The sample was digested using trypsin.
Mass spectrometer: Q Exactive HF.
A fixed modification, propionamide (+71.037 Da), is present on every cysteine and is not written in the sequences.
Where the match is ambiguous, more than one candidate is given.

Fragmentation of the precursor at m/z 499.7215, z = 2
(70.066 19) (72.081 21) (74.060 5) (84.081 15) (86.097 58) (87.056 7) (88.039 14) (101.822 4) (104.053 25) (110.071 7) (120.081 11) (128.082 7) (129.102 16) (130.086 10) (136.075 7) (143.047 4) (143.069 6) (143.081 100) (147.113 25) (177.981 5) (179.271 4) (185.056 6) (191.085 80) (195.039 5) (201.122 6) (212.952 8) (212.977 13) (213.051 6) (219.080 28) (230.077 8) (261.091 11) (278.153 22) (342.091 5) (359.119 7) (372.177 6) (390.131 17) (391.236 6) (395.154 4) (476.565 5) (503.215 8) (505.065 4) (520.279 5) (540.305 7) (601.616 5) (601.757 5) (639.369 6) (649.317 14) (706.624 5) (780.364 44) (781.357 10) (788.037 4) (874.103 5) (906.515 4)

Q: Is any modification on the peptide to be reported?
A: The answer is no.

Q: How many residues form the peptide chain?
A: 8 amino acid residues.

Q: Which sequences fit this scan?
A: SMMEEIMK
Confidence: confident, 99%

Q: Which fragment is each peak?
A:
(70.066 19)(?) (72.081 21)(?) (74.060 5)(?) (84.081 15)(K-17 immonium) (86.097 58)(L/I immonium) (87.056 7)(?) (88.039 14)(?) (101.822 4)(?) (104.053 25)(M immonium) (110.071 7)(?) (120.081 11)(?) (128.082 7)(?) (129.102 16)(y1-18) (130.086 10)(y1-17) (136.075 7)(?) (143.047 4)(?) (143.069 6)(?) (143.081 100)(?) (147.113 25)(y1) (177.981 5)(?) (179.271 4)(?) (185.056 6)(?) (191.085 80)(a2) (195.039 5)(?) (201.122 6)(?) (212.952 8)(?) (212.977 13)(?) (213.051 6)(?) (219.080 28)(b2) (230.077 8)(?) (261.091 11)(int(ME)) (278.153 22)(y2) (342.091 5)(?) (359.119 7)(?) (372.177 6)(int(EEI)) (390.131 17)(int(MEE)) (391.236 6)(y3) (395.154 4)(?) (476.565 5)(?) (503.215 8)(int(MEEI)) (505.065 4)(?) (520.279 5)(y4) (540.305 7)(?) (601.616 5)(?) (601.757 5)(?) (639.369 6)(?) (649.317 14)(y5) (706.624 5)(?) (780.364 44)(y6) (781.357 10)(?) (788.037 4)(?) (874.103 5)(?) (906.515 4)(?)